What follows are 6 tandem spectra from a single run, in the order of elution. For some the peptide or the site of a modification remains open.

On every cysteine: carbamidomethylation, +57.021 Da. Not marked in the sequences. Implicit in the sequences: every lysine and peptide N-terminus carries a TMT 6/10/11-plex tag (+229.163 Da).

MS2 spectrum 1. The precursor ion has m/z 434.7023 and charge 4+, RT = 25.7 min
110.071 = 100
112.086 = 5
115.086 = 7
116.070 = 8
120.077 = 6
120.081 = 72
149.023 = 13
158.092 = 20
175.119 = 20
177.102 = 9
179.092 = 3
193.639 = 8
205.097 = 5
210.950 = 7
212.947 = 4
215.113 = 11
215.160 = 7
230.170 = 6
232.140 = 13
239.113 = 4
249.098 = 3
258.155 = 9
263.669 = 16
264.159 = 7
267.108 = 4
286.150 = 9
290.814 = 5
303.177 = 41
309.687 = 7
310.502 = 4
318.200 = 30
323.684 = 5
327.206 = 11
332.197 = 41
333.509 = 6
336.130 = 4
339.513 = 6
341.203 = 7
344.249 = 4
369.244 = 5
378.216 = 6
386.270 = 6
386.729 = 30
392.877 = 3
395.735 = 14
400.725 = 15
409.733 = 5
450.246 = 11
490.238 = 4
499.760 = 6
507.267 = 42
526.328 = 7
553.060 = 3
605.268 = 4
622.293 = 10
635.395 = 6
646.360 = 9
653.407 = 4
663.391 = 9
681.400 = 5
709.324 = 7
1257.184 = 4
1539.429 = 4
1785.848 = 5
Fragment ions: 175.119 = y_1 +R, 232.140 = y_2 +G, 303.177 = y_3 +A, 450.246 = y_4 +F, 507.267 = y_5 +G, 622.293 = y_6 +N[+0.9840], 386.270 = b_1 +R, 193.639 = b_1++, 681.400 = b_4 +ASH, 341.203 = b_4++, 409.733 = b_5++ +H, 158.092 = y_1-NH3, 215.113 = y_2-NH3, 286.150 = y_3-NH3, 490.238 = y_5-NH3, 605.268 = y_6-NH3, 526.328 = b_3-H2O, 263.669 = b_3-H2O++, 264.159 = b_3-NH3++, 663.391 = b_4-H2O, 332.197 = b_4-H2O++, 400.725 = b_5-H2O++, 653.407 = a_4, 177.102 = internal-GF-CO, 205.097 = internal-GF, 239.113 = internal-HE-CO, 249.098 = internal-HE-H2O, 267.108 = internal-HE, 110.071 = imm H, 112.086 = imm R-NH3, 120.081 = imm F, 230.170 = cleaved tag
Putative peptide: RASHHES[+79.9663]N[+0.9840]GFAGR
Conf.: probable, 90%
Calculated mass: 1734.7790 Da; Precursor mass error: +0.6 ppm; From protein: Isoform 6 of Mitogen-activated protein kinase kinase kinase kinase 4 (MAP4K4, O95819-6); Protein positions: 816-828

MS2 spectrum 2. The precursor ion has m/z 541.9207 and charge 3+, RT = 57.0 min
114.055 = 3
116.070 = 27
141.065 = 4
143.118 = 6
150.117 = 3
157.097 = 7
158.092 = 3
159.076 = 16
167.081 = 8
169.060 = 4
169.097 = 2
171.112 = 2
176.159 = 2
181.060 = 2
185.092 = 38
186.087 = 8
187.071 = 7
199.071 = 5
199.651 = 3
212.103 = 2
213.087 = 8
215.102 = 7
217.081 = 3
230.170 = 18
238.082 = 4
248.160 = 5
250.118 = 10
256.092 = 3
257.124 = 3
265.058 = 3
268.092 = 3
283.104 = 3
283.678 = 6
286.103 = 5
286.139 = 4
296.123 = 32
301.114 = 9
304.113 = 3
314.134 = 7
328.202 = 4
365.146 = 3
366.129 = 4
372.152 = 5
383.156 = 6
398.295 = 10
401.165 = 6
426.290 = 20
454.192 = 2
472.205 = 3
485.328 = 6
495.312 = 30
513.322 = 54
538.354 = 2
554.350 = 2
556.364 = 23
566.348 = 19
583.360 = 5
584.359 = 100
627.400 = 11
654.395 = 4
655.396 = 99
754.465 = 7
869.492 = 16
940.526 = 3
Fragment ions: 116.070 = y_1 +P, 426.290 = b_2 +PV, 513.322 = b_3 +S, 584.359 = b_4 +A, 655.396 = b_5 +A, 754.465 = b_6 +V, 869.492 = b_7 +D, 940.526 = b_8 +A, 185.092 = y_2-H3PO4, 265.058 = y_2-H2O, 314.134 = y_3-H3PO4, 401.165 = y_4-H3PO4, 472.205 = y_5-H3PO4, 495.312 = b_3-H2O, 566.348 = b_4-H2O, 398.295 = a_2, 485.328 = a_3, 556.364 = a_4, 627.400 = a_5, 141.065 = internal-SA-H2O, 143.118 = internal-AV-CO, 158.092 = internal-AN-CO, 159.076 = internal-SA, 171.112 = internal-AV, 186.087 = internal-AN, 187.071 = internal-DA, 199.071 = internal-SE-H2O, 215.102 = internal-VD, 217.081 = internal-SE, 257.124 = internal-ANA, 286.139 = internal-AVD, 301.114 = internal-DAN, 372.152 = internal-DANA, 230.170 = cleaved tag
Putative peptide: PVSAAVDANASES[+79.9663]P
Conf.: confident, 98%
Calculated mass: 1622.7392 Da; Precursor mass error: +0.7 ppm; From protein: Golgi reassembly-stacking protein 2 (GORASP2, Q9H8Y8); Protein positions: 439-452

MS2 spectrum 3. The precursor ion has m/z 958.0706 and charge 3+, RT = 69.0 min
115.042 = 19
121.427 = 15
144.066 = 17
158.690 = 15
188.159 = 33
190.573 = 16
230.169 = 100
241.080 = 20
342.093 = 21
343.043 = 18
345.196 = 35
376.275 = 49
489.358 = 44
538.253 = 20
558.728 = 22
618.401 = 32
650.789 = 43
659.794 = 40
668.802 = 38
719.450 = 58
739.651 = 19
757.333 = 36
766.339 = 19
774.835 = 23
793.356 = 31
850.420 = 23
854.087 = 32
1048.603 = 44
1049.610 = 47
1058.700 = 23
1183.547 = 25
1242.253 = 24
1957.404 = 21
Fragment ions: 376.275 = y_1 +K, 489.358 = y_2 +L, 618.401 = y_3 +E, 719.450 = y_4 +T, 1048.603 = y_7 +SEI, 345.196 = b_1 +D, 793.356 = b_5-H3PO4, 558.728 = b_7-H3PO4++, 230.169 = cleaved tag, 1049.610 = y_7 isotope
Putative peptide: DTYS[+79.9663]DRS[+79.9663]GSSS[+79.9663]PDSEITELK
Conf.: unlikely, 30%
Not ruled out: DTYS[+79.9663]DRS[+79.9663]GSS[+79.9663]SPDSEITELK (unlikely, 10%); DT[+79.9663]YSDRS[+79.9663]GSSS[+79.9663]PDSEITELK (unlikely, 10%); DTYS[+79.9663]DRS[+79.9663]GS[+79.9663]SSPDSEITELK (unlikely, 5%)

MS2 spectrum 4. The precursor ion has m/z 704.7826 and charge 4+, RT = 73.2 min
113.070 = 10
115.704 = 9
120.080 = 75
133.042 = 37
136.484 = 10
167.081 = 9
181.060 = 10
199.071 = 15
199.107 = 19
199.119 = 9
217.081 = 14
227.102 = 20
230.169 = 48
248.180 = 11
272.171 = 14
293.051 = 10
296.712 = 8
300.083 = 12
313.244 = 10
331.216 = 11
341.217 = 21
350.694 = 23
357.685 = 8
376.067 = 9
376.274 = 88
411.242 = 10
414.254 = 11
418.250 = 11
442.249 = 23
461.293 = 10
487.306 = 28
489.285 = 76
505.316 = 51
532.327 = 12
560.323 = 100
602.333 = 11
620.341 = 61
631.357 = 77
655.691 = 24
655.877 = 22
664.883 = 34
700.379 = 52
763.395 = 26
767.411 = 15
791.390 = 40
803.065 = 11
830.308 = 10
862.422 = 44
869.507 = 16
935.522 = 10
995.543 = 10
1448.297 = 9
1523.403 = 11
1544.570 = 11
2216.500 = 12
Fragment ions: 376.274 = y_1 +K, 505.316 = y_2 +E, 620.341 = y_3 +D, 767.411 = y_4 +F, 331.216 = b_1 +T, 418.250 = b_2 +S, 489.285 = b_3 +A, 560.323 = b_4 +A, 631.357 = b_5 +A, 791.390 = b_6 +C, 862.422 = b_7 +A, 487.306 = y_2-H2O, 602.333 = y_3-H2O, 461.293 = a_3, 532.327 = a_4, 763.395 = a_6, 120.080 = imm F, 133.042 = imm C(cam), 230.169 = cleaved tag
Putative peptide: TSAAACAVT[+79.9663]DLS[+79.9663]DDS[+79.9663]DFDEK
Conf.: probable, 90%
Calculated mass: 2815.0991 Da; Precursor mass error: +0.8 ppm; From protein: Something about silencing protein 10 (UTP3, Q9NQZ2); Protein positions: 354-373

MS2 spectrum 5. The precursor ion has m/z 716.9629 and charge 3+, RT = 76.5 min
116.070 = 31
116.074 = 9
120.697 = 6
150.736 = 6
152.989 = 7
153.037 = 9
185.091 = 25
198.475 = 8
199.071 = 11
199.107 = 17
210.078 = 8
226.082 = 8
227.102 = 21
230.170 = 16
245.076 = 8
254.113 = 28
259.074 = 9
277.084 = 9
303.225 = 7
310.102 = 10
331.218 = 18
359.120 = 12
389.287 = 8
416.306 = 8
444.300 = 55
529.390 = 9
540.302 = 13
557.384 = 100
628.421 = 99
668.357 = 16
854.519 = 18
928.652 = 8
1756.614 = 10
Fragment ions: 116.070 = y_1 +P, 331.218 = b_1 +T, 444.300 = b_2 +L, 557.384 = b_3 +L, 628.421 = b_4 +A, 854.519 = b_6 +PE, 185.091 = y_2-H3PO4, 303.225 = a_1, 416.306 = a_2, 529.390 = a_3, 199.107 = internal-PE-CO, 227.102 = internal-PE, 245.076 = internal-ED, 259.074 = internal-EM[+15.9949]-H2O, 277.084 = internal-EM[+15.9949], 359.120 = internal-EDN, 230.170 = cleaved tag
Putative peptide: TLLAPEM[+15.9949]EDNEMSCS[+79.9663]P
Conf.: likely, 75%
Not ruled out: TLLAPEM[+15.9949]EDNEMS[+79.9663]CSP (unlikely, 10%); TLLAPEMEDNEM[+15.9949]S[+79.9663]CSP (unlikely, 5%)
From protein: tRNA (cytidine(32)/guanosine(34)-2'-O)-methyltransferase (FTSJ1, Q9UET6); Protein positions: 314-329

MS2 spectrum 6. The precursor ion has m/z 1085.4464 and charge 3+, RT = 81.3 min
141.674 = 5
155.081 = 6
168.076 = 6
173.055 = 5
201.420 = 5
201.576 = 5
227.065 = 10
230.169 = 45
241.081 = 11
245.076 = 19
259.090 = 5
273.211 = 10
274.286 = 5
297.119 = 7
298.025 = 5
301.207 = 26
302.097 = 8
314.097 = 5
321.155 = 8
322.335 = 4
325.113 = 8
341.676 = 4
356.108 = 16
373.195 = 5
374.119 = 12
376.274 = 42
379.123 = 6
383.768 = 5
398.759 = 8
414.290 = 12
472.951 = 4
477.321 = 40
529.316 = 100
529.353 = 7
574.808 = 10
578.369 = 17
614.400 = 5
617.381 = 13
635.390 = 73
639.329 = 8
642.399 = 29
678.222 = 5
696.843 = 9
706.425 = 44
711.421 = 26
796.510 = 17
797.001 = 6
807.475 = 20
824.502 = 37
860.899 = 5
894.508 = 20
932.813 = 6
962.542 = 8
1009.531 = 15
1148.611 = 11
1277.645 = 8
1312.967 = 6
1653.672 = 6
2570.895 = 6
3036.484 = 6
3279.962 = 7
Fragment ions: 376.274 = y_1 +K, 477.321 = y_2 +T, 578.369 = y_3 +T, 635.390 = y_4 +G, 706.425 = y_5 +A, 807.475 = y_6 +T, 894.508 = y_7 +S, 1009.531 = y_8 +D, 301.207 = b_1 +A, 414.290 = b_2 +L, 529.316 = b_3 +D, 642.399 = b_4 +I, 617.381 = y_4-H2O, 711.421 = b_5-H3PO4, 824.502 = b_6-H3PO4, 273.211 = a_1, 173.055 = internal-GD, 227.065 = internal-ED-H2O, 241.081 = internal-EE-H2O, 245.076 = internal-ED, 259.090 = internal-EE, 302.097 = internal-DEG, 356.108 = internal-EED-H2O, 374.119 = internal-EED, 230.169 = cleaved tag
Putative peptide: ALDIS[+79.9663]LS[+79.9663]S[+79.9663]GEEDEGDEEDSTAGTTK
Conf.: probable, 95%
Calculated mass: 3253.3131 Da; Precursor mass error: +1.3 ppm; From protein: pre-rRNA 2'-O-ribose RNA methyltransferase FTSJ3 (FTSJ3, Q8IY81); Protein positions: 329-353

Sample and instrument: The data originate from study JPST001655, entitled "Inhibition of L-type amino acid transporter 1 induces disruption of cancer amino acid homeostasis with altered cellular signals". The sample was prepared from Homo sapiens. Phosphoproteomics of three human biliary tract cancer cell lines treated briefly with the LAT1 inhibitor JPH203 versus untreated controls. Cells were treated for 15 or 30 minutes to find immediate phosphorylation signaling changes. Conditions of this sample: material: biliary tract cancer cells; strain: KKU-100; time: 30 min; extract: Fe(III)-IMAC phosphopeptide enrichment. Digested with trypsin. Acquired on Q Exactive.